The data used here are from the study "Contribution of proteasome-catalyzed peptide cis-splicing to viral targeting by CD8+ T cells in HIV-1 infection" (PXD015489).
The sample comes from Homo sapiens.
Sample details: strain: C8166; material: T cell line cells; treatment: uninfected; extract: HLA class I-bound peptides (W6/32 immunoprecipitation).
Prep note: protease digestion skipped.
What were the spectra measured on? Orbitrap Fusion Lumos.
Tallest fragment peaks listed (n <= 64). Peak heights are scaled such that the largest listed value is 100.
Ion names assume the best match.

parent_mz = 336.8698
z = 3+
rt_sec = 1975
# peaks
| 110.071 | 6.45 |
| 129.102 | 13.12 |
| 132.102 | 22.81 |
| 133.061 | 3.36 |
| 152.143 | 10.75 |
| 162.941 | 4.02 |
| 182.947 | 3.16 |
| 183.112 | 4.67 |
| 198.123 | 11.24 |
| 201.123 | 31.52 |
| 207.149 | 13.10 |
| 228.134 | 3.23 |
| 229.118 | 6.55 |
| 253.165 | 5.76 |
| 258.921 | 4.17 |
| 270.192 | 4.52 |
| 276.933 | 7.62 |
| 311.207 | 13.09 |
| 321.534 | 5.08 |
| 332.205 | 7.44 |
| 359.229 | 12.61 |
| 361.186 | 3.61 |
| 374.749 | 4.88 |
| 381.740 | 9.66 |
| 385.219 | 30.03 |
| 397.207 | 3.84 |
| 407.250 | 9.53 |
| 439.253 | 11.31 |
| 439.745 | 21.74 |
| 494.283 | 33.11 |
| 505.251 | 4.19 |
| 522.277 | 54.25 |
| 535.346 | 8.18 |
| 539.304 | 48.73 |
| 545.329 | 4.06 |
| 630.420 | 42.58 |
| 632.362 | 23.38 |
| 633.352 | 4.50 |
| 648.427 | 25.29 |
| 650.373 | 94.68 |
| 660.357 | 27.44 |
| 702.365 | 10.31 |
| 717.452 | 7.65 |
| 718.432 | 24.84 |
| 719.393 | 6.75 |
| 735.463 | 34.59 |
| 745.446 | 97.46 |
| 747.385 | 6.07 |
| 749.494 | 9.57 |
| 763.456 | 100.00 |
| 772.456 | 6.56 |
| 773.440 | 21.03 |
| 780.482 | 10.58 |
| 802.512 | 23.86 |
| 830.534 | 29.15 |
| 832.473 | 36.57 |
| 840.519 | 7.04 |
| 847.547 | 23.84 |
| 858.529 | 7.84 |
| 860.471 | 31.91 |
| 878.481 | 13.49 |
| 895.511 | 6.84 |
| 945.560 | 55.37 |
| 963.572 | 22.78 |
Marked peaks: y1 at 132.102, y3 at 359.229, y6 at 780.482, b2 at 229.118, b3 at 385.219, b4 at 522.277, b5 at 650.373, b6 at 763.456, b7(2+) at 439.253, y2-18 at 228.134, b4-17 at 505.251, b5-18 at 632.362, b5-17 at 633.352, b6-18 at 745.446, b7-17 at 860.471, a2 at 201.123, a4 at 494.283, a6 at 735.463, internal-LR at 270.192, internal-LRH at 407.250, internal-LRHK at 535.346, imm. H at 110.071
Peptide: DLRHKLNL - 99%
Mods: none | Molecular formula: C44H77N15O12 | Error: -0.0 ppm | Explained intensity: 51% | From protein: ATP-dependent RNA helicase DDX42 (DDX42, Q86XP3)